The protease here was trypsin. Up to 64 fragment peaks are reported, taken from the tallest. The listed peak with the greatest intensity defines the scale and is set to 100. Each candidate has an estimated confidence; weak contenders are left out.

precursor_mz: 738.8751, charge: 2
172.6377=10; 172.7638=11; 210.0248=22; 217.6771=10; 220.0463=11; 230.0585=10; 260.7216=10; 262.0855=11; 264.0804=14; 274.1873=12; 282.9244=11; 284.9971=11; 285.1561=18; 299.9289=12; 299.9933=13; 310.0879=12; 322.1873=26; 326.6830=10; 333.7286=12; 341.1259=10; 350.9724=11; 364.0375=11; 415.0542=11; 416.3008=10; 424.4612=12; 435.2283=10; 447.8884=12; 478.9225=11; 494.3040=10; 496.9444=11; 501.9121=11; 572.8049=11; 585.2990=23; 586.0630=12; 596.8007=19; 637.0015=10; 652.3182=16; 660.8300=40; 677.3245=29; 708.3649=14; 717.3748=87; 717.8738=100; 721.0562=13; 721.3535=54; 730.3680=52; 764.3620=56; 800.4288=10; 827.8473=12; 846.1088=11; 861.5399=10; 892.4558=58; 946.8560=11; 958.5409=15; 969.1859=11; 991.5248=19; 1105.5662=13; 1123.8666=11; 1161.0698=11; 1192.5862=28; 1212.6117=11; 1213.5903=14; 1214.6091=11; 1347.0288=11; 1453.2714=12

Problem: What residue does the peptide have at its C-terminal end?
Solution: Arginine, written R.

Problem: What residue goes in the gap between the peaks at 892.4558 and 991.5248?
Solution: Spacing 99.0690 -> valine (V), residue mass 99.0684.

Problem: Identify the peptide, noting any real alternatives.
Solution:
1) [Carbamyl]-LQSNVKSPEEFR - 90%

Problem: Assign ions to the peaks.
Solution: 892.4558 [y7], 764.3620 [y6], 730.3680 [precursor-NH3++], 660.8300 [y11++], 677.3245 [y5], 1192.5862 [y10], 322.1873 [y2], 585.2990 [b5], 991.5248 [y8], 596.8007 [y10++], 285.1561 [b2], 652.3182 [y11-NH3++], 1105.5662 [y9], 800.4288 [b7]